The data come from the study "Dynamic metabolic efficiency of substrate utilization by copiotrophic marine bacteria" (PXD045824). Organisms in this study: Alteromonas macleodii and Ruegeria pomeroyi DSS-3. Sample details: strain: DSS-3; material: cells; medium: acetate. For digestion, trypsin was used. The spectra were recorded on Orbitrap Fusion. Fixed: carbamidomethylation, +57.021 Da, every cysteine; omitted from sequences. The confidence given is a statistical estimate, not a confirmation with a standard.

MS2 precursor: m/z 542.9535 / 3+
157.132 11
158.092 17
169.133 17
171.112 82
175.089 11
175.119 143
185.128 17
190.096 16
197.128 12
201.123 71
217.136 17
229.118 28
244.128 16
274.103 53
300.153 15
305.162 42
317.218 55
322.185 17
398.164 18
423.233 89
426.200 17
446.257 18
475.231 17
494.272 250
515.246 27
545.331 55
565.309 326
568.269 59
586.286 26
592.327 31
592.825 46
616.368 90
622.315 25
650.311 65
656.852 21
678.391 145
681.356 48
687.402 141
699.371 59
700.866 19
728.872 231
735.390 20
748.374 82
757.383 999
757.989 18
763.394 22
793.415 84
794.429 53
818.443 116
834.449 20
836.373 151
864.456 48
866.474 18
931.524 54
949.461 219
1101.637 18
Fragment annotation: no assignments
First choice: no confident match